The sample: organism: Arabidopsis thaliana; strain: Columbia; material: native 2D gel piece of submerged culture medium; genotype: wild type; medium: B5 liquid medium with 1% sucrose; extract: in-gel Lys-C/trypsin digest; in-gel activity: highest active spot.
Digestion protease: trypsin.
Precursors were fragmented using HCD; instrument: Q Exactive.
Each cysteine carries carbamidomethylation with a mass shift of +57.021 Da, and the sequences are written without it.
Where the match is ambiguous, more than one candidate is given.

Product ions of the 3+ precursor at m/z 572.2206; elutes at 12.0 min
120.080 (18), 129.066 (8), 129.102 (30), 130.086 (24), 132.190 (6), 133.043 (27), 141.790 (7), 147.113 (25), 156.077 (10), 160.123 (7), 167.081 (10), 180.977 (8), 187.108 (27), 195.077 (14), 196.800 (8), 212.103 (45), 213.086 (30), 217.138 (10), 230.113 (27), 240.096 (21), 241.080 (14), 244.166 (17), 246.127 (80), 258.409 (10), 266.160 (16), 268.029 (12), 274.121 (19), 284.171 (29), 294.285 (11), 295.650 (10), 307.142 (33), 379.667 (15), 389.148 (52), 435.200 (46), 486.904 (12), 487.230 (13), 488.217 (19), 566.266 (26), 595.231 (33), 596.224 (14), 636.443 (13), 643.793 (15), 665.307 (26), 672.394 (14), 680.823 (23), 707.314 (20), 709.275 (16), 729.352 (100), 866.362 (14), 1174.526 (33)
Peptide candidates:
* CIDVSSDDNNCGACK (99%)
PTMs: only the fixed ones; Error: +0.4 ppm; Protein: Stigma-specific STIG1-like protein 1 (At4g26880, Q9SZ28); Neutral mass: 1713.640 Da
Interpreted peaks: 246.13 (a2), 389.15 (b3), 435.20 (y4), 307.14 (y2), 595.23 (y5), 129.10 (y1-H2O), 133.04 (a1), 147.11 (y1), 130.09 (y1-NH3), 488.22 (b4), 274.12 (b2), 709.28 (y6)